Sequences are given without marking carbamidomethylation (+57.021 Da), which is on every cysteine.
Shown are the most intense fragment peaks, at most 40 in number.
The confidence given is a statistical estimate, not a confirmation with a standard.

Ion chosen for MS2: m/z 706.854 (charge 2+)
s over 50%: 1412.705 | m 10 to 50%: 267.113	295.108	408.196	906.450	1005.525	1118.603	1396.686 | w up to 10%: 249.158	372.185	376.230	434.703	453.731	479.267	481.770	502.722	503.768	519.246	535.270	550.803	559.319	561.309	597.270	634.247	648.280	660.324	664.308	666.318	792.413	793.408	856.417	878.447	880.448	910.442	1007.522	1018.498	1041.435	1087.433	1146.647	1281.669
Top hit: MYIVNKEICSR (confident, 99%)
Modified residues: only the fixed ones
Chemical formula: C60H101N17O18S2
Calculated monoisotopic mass: 1411.6952 Da
Explained intensity: 72%
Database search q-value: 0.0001
Species: Homo sapiens
Residues the ladder does not order: I8-R11
Assigned peaks: 535.270 y4, 664.308 y5, 792.413 y6, 906.450 y7, 453.731 y7(2+), 1005.525 y8, 1118.603 y9, 1281.669 y10, 295.108 b2, 408.196 b3, 878.447 b7, 550.803 y9-18(2+), 267.113 a2, 1412.705 prec

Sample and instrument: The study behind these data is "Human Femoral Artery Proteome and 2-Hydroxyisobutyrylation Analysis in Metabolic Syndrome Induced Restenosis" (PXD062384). The sample derives from Homo sapiens. The proteins underwent trypsin digestion. Analysis was carried out on timsTOF Pro. Note that fragments of known charge are reported as if singly charged.